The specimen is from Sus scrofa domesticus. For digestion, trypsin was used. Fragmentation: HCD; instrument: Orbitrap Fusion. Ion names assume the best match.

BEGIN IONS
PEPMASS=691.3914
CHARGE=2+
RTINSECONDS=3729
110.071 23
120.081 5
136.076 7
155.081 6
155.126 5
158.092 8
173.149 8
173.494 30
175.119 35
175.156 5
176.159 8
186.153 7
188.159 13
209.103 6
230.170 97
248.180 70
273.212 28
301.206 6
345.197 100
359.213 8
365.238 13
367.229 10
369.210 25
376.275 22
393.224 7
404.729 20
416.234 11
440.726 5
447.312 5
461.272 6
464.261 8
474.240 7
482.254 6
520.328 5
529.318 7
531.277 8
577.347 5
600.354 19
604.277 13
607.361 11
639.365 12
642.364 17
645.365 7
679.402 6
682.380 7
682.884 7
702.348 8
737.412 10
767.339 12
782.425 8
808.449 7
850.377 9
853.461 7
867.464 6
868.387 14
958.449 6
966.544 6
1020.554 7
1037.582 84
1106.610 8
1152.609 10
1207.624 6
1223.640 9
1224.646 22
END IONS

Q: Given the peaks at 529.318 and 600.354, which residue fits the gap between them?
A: The separation is 71.036, consistent with alanine (A) at residue mass 71.037.

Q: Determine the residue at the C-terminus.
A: R = arginine.

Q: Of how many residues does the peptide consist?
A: It contains 11 residues.

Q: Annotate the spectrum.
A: 110.071 imm. H | 158.092 y1-NH3 | 175.119 y1 | 209.103 internal AH | 230.170 whole tag | 345.197 b1 | 369.210 b5++ | 393.224 internal ALAH | 404.729 b6++ | 416.234 b2 | 461.272 b7++ | 529.318 b3 | 600.354 b4 | 645.365 y6 | 682.380 precursor-H2O++ | 682.884 precursor-H2O++ isotope | 737.412 b5 | 782.425 y7 | 808.449 b6 | 853.461 y8 | 966.544 y9 | 1020.554 y10-NH3 | 1037.582 y10

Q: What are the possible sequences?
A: {"(tmt)-N(deam)ALAHALQSAR": "99%"}

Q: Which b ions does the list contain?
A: b1, b2, b3, b4, b5, b6 and b7.

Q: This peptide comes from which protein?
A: Myosin-7 (MYH7, P79293), residues 1327 to 1337 (not unique: other genes encoding it, 24).

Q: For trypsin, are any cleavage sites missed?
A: None present.